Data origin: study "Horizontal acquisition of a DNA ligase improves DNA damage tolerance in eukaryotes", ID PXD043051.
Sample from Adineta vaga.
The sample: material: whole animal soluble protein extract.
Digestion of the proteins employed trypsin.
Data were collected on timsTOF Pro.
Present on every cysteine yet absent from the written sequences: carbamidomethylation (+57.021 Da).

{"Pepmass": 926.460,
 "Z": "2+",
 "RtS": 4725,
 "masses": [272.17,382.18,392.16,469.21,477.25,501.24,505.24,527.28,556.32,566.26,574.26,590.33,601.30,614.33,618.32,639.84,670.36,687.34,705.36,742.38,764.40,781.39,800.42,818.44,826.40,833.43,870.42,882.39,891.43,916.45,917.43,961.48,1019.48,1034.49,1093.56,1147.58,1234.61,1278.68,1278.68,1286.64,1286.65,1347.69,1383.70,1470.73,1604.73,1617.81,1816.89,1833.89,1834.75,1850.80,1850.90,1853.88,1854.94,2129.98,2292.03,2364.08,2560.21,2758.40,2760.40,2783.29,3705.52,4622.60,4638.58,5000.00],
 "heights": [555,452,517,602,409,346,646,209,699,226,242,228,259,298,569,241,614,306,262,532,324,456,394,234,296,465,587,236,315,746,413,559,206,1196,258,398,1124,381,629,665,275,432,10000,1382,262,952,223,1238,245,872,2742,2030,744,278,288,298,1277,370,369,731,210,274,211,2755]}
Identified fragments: y6+ at 556.32 | y7+ at 670.36 | y8+ at 833.43 | y9+ at 961.48 | y12+ at 1286.65 | y13+ at 1383.70 | y14+ at 1470.73 | y15+ at 1617.81 | b3+ at 382.18 | b4+ at 469.21 | b5+ at 566.26 | b8+ at 891.43 | b9+ at 1019.48
Possible sequences:
  SFFSPPDIQYNPLGGGR (high, 99%)
Modifications: none | Calculated mass: 1850.8951 Da | Intensity explained: 36% | Cleavages seen: 8 of 16 | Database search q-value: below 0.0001 | Observed mass: 1850.905 Da